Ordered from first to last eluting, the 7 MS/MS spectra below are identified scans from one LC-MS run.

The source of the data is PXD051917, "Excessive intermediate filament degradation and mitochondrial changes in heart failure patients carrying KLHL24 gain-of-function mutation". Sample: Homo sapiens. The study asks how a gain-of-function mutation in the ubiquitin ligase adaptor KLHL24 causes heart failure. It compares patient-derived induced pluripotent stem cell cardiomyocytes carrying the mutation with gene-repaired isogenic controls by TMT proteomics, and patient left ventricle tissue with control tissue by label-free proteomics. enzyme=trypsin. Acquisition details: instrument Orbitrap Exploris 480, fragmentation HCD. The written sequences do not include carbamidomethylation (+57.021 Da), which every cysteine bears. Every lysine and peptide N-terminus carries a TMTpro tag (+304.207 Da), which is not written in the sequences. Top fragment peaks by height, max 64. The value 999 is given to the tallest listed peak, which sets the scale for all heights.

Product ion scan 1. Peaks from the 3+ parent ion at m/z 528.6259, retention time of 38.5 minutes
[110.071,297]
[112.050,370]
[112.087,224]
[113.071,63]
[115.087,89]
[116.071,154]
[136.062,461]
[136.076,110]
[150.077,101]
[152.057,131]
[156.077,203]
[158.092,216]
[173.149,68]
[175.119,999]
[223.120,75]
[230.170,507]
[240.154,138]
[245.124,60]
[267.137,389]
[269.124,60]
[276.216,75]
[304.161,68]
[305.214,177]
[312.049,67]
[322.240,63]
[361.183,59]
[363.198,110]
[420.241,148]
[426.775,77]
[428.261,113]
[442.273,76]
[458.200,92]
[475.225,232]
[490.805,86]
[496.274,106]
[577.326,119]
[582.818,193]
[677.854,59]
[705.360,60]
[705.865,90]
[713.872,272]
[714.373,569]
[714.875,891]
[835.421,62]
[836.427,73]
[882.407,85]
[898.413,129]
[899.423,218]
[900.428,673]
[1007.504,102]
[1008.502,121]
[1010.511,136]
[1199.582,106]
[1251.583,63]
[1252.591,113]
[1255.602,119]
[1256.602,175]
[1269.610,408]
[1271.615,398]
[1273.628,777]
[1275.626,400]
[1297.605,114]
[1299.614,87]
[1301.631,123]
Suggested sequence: DKQENGER, 99%
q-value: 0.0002 | Protein match: Lysine-specific demethylase 9 (RSBN1, Q5VWQ0) | Stretches of unproven order: none
Matched peaks:
[110.071,297] [?]
[112.050,370] [?]
[112.087,224] [R-NH3 immonium]
[113.071,63] [?]
[115.087,89] [?]
[116.071,154] [?]
[136.062,461] [?]
[136.076,110] [?]
[150.077,101] [?]
[152.057,131] [?]
[156.077,203] [?]
[158.092,216] [y1-NH3+]
[173.149,68] [?]
[175.119,999] [y1+]
[223.120,75] [?]
[230.170,507] [?]
[240.154,138] [?]
[245.124,60] [?]
[267.137,389] [?]
[269.124,60] [?]
[276.216,75] [?]
[304.161,68] [y2+]
[305.214,177] [cleaved tag]
[312.049,67] [?]
[322.240,63] [?]
[361.183,59] [y3+]
[363.198,110] [?]
[420.241,148] [b1+]
[426.775,77] [b2++]
[428.261,113] [?]
[442.273,76] [?]
[458.200,92] [y4-NH3+]
[475.225,232] [y4+]
[490.805,86] [b3++]
[496.274,106] [?]
[577.326,119] [?]
[582.818,193] [y7++]
[677.854,59] [?]
[705.360,60] [?]
[705.865,90] [?]
[713.872,272] [?]
[714.373,569] [?]
[714.875,891] [?]
[835.421,62] [?]
[836.427,73] [?]
[882.407,85] [?]
[898.413,129] [?]
[899.423,218] [?]
[900.428,673] [?]
[1007.504,102] [?]
[1008.502,121] [?]
[1010.511,136] [?]
[1199.582,106] [?]
[1251.583,63] [?]
[1252.591,113] [?]
[1255.602,119] [?]
[1256.602,175] [?]
[1269.610,408] [?]
[1271.615,398] [?]
[1273.628,777] [?]
[1275.626,400] [?]
[1297.605,114] [?]
[1299.614,87] [?]
[1301.631,123] [?]

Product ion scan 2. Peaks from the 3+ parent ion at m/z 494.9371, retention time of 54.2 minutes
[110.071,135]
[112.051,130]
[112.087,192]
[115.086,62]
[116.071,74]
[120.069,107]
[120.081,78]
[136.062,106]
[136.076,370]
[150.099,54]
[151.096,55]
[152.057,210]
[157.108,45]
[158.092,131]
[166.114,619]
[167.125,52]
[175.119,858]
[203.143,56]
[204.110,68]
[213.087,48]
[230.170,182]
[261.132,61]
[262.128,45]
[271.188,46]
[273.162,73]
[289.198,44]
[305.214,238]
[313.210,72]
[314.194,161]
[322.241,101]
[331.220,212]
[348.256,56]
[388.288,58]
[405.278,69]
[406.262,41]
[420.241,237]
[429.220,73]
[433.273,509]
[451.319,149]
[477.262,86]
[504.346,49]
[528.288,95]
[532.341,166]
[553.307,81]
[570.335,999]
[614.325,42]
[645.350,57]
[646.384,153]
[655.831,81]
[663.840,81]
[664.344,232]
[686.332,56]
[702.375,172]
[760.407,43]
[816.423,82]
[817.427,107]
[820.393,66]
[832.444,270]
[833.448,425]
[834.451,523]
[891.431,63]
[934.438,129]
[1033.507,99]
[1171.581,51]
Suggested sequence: QVNYEVDRR, 99%
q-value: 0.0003 | Protein match: Acetyl-CoA carboxylase 1 (ACACA, Q13085) | Stretches of unproven order: Y4-E5, V6-D7
Matched peaks:
[110.071,135] [?]
[112.051,130] [?]
[112.087,192] [R-NH3 immonium]
[115.086,62] [?]
[116.071,74] [?]
[120.069,107] [?]
[120.081,78] [?]
[136.062,106] [?]
[136.076,370] [Y immonium]
[150.099,54] [?]
[151.096,55] [?]
[152.057,210] [?]
[157.108,45] [y1-H2O+]
[158.092,131] [y1-NH3+]
[166.114,619] [y2++]
[167.125,52] [?]
[175.119,858] [y1+]
[203.143,56] [?]
[204.110,68] [?]
[213.087,48] [?]
[230.170,182] [?]
[261.132,61] [?]
[262.128,45] [?]
[271.188,46] [?]
[273.162,73] [y4++]
[289.198,44] [?]
[305.214,238] [cleaved tag]
[313.210,72] [y2-H2O+]
[314.194,161] [y2-NH3+]
[322.241,101] [?]
[331.220,212] [y2+]
[348.256,56] [?]
[388.288,58] [?]
[405.278,69] [a1+]
[406.262,41] [?]
[420.241,237] [?]
[429.220,73] [y3-NH3+]
[433.273,509] [b1+]
[451.319,149] [?]
[477.262,86] [?]
[504.346,49] [a2+]
[528.288,95] [y4-NH3+]
[532.341,166] [b2+]
[553.307,81] [?]
[570.335,999] [?]
[614.325,42] [?]
[645.350,57] [?]
[646.384,153] [b3+]
[655.831,81] [?]
[663.840,81] [?]
[664.344,232] [?]
[686.332,56] [?]
[702.375,172] [?]
[760.407,43] [?]
[816.423,82] [?]
[817.427,107] [?]
[820.393,66] [y6-NH3+]
[832.444,270] [?]
[833.448,425] [?]
[834.451,523] [?]
[891.431,63] [?]
[934.438,129] [y7-NH3+]
[1033.507,99] [y8-NH3+]
[1171.581,51] [?]

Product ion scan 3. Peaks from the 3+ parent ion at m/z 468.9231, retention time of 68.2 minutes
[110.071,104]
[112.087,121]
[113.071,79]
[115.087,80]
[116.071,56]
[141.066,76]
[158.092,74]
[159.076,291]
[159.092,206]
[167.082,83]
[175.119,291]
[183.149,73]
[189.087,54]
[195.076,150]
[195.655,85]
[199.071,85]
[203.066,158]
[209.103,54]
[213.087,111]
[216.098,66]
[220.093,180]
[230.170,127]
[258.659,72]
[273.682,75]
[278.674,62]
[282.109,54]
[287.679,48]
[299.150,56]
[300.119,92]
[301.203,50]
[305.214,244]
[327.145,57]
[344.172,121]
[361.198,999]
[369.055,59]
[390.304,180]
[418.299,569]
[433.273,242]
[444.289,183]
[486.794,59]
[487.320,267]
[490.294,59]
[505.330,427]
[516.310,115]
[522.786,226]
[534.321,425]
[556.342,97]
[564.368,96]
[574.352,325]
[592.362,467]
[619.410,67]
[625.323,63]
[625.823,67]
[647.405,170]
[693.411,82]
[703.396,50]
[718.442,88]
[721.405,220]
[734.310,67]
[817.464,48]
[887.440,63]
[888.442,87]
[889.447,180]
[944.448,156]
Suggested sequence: RPLEEDWR, 98%
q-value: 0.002 | Protein match: RNA-binding protein 12B (RBM12B, Q8IXT5) | Stretches of unproven order: P2-L3, E4-D6
Matched peaks:
[110.071,104] [?]
[112.087,121] [R-NH3 immonium]
[113.071,79] [?]
[115.087,80] [?]
[116.071,56] [?]
[141.066,76] [?]
[158.092,74] [y1-NH3+]
[159.076,291] [?]
[159.092,206] [W immonium]
[167.082,83] [?]
[175.119,291] [y1+]
[183.149,73] [?]
[189.087,54] [?]
[195.076,150] [?]
[195.655,85] [?]
[199.071,85] [?]
[203.066,158] [?]
[209.103,54] [?]
[213.087,111] [?]
[216.098,66] [?]
[220.093,180] [?]
[230.170,127] [?]
[258.659,72] [?]
[273.682,75] [?]
[278.674,62] [?]
[282.109,54] [?]
[287.679,48] [?]
[299.150,56] [?]
[300.119,92] [?]
[301.203,50] [?]
[305.214,244] [cleaved tag]
[327.145,57] [?]
[344.172,121] [y2-NH3+]
[361.198,999] [y2+]
[369.055,59] [?]
[390.304,180] [?]
[418.299,569] [?]
[433.273,242] [?]
[444.289,183] [?]
[486.794,59] [?]
[487.320,267] [?]
[490.294,59] [?]
[505.330,427] [?]
[516.310,115] [?]
[522.786,226] [b6++]
[534.321,425] [?]
[556.342,97] [?]
[564.368,96] [?]
[574.352,325] [?]
[592.362,467] [?]
[619.410,67] [?]
[625.323,63] [?]
[625.823,67] [?]
[647.405,170] [?]
[693.411,82] [?]
[703.396,50] [?]
[718.442,88] [?]
[721.405,220] [?]
[734.310,67] [y5+]
[817.464,48] [?]
[887.440,63] [?]
[888.442,87] [?]
[889.447,180] [?]
[944.448,156] [y7+]

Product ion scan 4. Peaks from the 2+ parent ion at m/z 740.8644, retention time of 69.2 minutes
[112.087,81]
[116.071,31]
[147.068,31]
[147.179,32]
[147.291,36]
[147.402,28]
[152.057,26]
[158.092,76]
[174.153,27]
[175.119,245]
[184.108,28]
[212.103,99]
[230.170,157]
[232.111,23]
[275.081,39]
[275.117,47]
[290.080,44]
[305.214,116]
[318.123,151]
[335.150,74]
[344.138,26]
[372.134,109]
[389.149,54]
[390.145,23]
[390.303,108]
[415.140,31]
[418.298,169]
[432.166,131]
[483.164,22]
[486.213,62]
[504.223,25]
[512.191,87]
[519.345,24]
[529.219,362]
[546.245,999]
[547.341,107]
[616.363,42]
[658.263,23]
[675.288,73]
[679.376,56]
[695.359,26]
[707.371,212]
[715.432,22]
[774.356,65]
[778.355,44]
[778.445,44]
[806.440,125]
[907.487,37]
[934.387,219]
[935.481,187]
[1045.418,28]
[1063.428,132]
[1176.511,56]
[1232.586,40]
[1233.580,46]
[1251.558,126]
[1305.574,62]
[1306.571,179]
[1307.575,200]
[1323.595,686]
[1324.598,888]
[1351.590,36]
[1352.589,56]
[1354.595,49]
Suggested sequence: LECVEPNCR, 99%
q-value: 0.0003 | Stretches of unproven order: P6-N7
Matched peaks:
[112.087,81] [R-NH3 immonium]
[116.071,31] [?]
[147.068,31] [?]
[147.179,32] [?]
[147.291,36] [?]
[147.402,28] [?]
[152.057,26] [?]
[158.092,76] [y1-NH3+]
[174.153,27] [?]
[175.119,245] [y1+]
[184.108,28] [internal-PN-CO]
[212.103,99] [internal-PN]
[230.170,157] [?]
[232.111,23] [?]
[275.081,39] [internal-NC]
[275.117,47] [?]
[290.080,44] [internal-EC]
[305.214,116] [cleaved tag]
[318.123,151] [y2-NH3+]
[335.150,74] [y2+]
[344.138,26] [?]
[372.134,109] [internal-PNC]
[389.149,54] [internal-ECV]
[390.145,23] [?]
[390.303,108] [a1+]
[415.140,31] [?]
[418.298,169] [b1+]
[432.166,131] [y3-NH3+]
[483.164,22] [?]
[486.213,62] [?]
[504.223,25] [?]
[512.191,87] [?]
[519.345,24] [a2+]
[529.219,362] [y4-NH3+]
[546.245,999] [y4+]
[547.341,107] [b2+]
[616.363,42] [?]
[658.263,23] [y5-NH3+]
[675.288,73] [y5+]
[679.376,56] [a3+]
[695.359,26] [?]
[707.371,212] [b3+]
[715.432,22] [?]
[774.356,65] [y6+]
[778.355,44] [?]
[778.445,44] [a4+]
[806.440,125] [b4+]
[907.487,37] [a5+]
[934.387,219] [y7+]
[935.481,187] [b5+]
[1045.418,28] [y8-H2O+]
[1063.428,132] [y8+]
[1176.511,56] [?]
[1232.586,40] [?]
[1233.580,46] [?]
[1251.558,126] [?]
[1305.574,62] [?]
[1306.571,179] [?]
[1307.575,200] [?]
[1323.595,686] [?]
[1324.598,888] [?]
[1351.590,36] [?]
[1352.589,56] [?]
[1354.595,49] [?]

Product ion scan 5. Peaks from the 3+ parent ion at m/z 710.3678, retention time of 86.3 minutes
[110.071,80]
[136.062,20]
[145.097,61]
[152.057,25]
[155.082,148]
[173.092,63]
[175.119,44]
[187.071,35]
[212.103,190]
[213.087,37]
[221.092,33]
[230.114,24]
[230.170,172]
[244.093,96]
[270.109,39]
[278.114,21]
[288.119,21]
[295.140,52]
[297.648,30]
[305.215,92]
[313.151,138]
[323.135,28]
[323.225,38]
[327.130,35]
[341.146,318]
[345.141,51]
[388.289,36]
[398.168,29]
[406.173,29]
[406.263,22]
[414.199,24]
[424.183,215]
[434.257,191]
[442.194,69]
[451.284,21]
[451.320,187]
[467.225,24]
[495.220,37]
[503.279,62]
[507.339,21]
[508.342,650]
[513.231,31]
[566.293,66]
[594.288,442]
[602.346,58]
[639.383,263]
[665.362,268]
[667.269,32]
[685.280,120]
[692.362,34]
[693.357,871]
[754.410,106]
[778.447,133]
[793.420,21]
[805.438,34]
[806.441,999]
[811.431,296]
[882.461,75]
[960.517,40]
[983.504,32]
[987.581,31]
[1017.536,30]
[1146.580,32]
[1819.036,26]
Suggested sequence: ECVLPGGETAGDMGK, 99%
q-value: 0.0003 | Protein match: DNA mismatch repair protein Msh2 (MSH2, P43246) | Stretches of unproven order: P5-G6
Matched peaks:
[110.071,80] [?]
[136.062,20] [?]
[145.097,61] [internal-TA-CO]
[152.057,25] [?]
[155.082,148] [internal-PG]
[173.092,63] [internal-TA]
[175.119,44] [?]
[187.071,35] [internal-GE]
[212.103,190] [internal-PGG]
[213.087,37] [?]
[221.092,33] [?]
[230.114,24] [internal-TAG]
[230.170,172] [?]
[244.093,96] [internal-GGE]
[270.109,39] [internal-GET-H2O]
[278.114,21] [?]
[288.119,21] [internal-GET]
[295.140,52] [?]
[297.648,30] [?]
[305.215,92] [cleaved tag]
[313.151,138] [?]
[323.135,28] [?]
[323.225,38] [?]
[327.130,35] [?]
[341.146,318] [internal-PGGE]
[345.141,51] [internal-GGET]
[388.289,36] [?]
[398.168,29] [?]
[406.173,29] [?]
[406.263,22] [a1+]
[414.199,24] [?]
[424.183,215] [?]
[434.257,191] [b1+]
[442.194,69] [internal-PGGET]
[451.284,21] [?]
[451.320,187] [y1+]
[467.225,24] [?]
[495.220,37] [?]
[503.279,62] [?]
[507.339,21] [?]
[508.342,650] [y2+]
[513.231,31] [internal-PGGETA]
[566.293,66] [a2+]
[594.288,442] [b2+]
[602.346,58] [?]
[639.383,263] [y3+]
[665.362,268] [a3+]
[667.269,32] [?]
[685.280,120] [?]
[692.362,34] [?]
[693.357,871] [b3+]
[754.410,106] [y4+]
[778.447,133] [a4+]
[793.420,21] [y5-H2O+]
[805.438,34] [?]
[806.441,999] [b4+]
[811.431,296] [y5+]
[882.461,75] [y6+]
[960.517,40] [b6+]
[983.504,32] [?]
[987.581,31] [?]
[1017.536,30] [b7+]
[1146.580,32] [b8+]
[1819.036,26] [?]

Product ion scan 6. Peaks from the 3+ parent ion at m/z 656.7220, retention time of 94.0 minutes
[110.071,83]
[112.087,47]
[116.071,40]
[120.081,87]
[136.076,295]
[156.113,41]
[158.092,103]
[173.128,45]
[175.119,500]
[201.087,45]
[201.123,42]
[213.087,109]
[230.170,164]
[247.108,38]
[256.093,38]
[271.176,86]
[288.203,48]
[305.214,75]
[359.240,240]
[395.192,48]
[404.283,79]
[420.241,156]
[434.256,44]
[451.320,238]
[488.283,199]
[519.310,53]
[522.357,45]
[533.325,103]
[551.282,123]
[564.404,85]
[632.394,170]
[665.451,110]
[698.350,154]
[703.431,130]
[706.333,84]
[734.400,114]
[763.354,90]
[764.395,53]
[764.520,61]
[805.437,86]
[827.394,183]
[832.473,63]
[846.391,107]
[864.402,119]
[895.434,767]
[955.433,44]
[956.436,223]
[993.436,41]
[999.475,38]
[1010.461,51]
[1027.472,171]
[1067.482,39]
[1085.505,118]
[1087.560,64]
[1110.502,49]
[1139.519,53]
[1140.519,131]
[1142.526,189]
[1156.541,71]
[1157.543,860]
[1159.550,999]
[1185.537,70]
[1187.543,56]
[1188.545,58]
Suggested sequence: EVVAEDGTVVTIK, 90%
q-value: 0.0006 | Protein match: Kelch domain-containing protein 4 (KLHDC4, Q8TBB5) | Stretches of unproven order: D6-V9
Matched peaks:
[110.071,83] [?]
[112.087,47] [?]
[116.071,40] [?]
[120.081,87] [?]
[136.076,295] [?]
[156.113,41] [?]
[158.092,103] [?]
[173.128,45] [?]
[175.119,500] [?]
[201.087,45] [?]
[201.123,42] [?]
[213.087,109] [?]
[230.170,164] [?]
[247.108,38] [?]
[256.093,38] [?]
[271.176,86] [?]
[288.203,48] [?]
[305.214,75] [cleaved tag]
[359.240,240] [?]
[395.192,48] [?]
[404.283,79] [?]
[420.241,156] [?]
[434.256,44] [b1+]
[451.320,238] [y1+]
[488.283,199] [?]
[519.310,53] [?]
[522.357,45] [?]
[533.325,103] [b2+]
[551.282,123] [?]
[564.404,85] [y2+]
[632.394,170] [b3+]
[665.451,110] [y3+]
[698.350,154] [?]
[703.431,130] [b4+]
[706.333,84] [?]
[734.400,114] [?]
[763.354,90] [?]
[764.395,53] [?]
[764.520,61] [y4+]
[805.437,86] [?]
[827.394,183] [?]
[832.473,63] [b5+]
[846.391,107] [?]
[864.402,119] [?]
[895.434,767] [?]
[955.433,44] [?]
[956.436,223] [?]
[993.436,41] [?]
[999.475,38] [?]
[1010.461,51] [?]
[1027.472,171] [?]
[1067.482,39] [?]
[1085.505,118] [?]
[1087.560,64] [b8-H2O+]
[1110.502,49] [?]
[1139.519,53] [?]
[1140.519,131] [?]
[1142.526,189] [?]
[1156.541,71] [?]
[1157.543,860] [?]
[1159.550,999] [?]
[1185.537,70] [?]
[1187.543,56] [?]
[1188.545,58] [?]

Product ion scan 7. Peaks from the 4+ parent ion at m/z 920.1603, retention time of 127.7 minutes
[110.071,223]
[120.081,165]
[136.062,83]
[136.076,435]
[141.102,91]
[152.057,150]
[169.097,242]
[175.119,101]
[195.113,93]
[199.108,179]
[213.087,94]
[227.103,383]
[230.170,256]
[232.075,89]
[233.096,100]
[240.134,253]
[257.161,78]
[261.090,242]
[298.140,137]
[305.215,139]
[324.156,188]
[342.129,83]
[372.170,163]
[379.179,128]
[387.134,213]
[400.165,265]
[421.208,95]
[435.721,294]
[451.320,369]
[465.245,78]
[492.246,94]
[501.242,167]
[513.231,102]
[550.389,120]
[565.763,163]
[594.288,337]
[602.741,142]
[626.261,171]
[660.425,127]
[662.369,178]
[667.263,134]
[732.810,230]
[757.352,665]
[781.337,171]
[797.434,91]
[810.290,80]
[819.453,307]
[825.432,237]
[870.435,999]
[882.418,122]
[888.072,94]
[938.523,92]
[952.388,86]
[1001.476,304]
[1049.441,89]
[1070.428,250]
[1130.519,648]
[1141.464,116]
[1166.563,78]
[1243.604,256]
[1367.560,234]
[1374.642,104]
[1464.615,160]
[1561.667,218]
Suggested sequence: CEYLMELM[Oxidation]TPAACPEPPPEAPTEDDHDEL, 85%
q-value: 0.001 | Protein match: Glucosidase 2 subunit beta (PRKCSH, P14314) | Stretches of unproven order: M8-E15, P18-E19, P21-D25, H26-L29
Matched peaks:
[110.071,223] [H immonium]
[120.081,165] [?]
[136.062,83] [?]
[136.076,435] [Y immonium]
[141.102,91] [internal-PA-CO]
[152.057,150] [?]
[169.097,242] [internal-PA]
[175.119,101] [?]
[195.113,93] [internal-PP]
[199.108,179] [internal-TP]
[213.087,94] [?]
[227.103,383] [internal-PE]
[230.170,256] [?]
[232.075,89] [internal-AC]
[233.096,100] [internal-ME-CO]
[240.134,253] [internal-PAA]
[257.161,78] [?]
[261.090,242] [internal-ME]
[298.140,137] [internal-PEA]
[305.215,139] [cleaved tag]
[324.156,188] [internal-PEP]
[342.129,83] [?]
[372.170,163] [?]
[379.179,128] [?]
[387.134,213] [internal-CPE]
[400.165,265] [internal-PAAC]
[421.208,95] [internal-PEPP]
[435.721,294] [?]
[451.320,369] [?]
[465.245,78] [b1+]
[492.246,94] [internal-PPPEA]
[501.242,167] [?]
[513.231,102] [y4+]
[550.389,120] [?]
[565.763,163] [?]
[594.288,337] [b2+]
[602.741,142] [?]
[626.261,171] [internal-PAACPE]
[660.425,127] [?]
[662.369,178] [?]
[667.263,134] [?]
[732.810,230] [y13++]
[757.352,665] [b3+]
[781.337,171] [y14++]
[797.434,91] [?]
[810.290,80] [?]
[819.453,307] [?]
[825.432,237] [?]
[870.435,999] [b4+]
[882.418,122] [?]
[888.072,94] [?]
[938.523,92] [?]
[952.388,86] [?]
[1001.476,304] [b5+]
[1049.441,89] [?]
[1070.428,250] [y9+]
[1130.519,648] [b6+]
[1141.464,116] [y10+]
[1166.563,78] [?]
[1243.604,256] [b7+]
[1367.560,234] [y12+]
[1374.642,104] [?]
[1464.615,160] [y13+]
[1561.667,218] [y14+]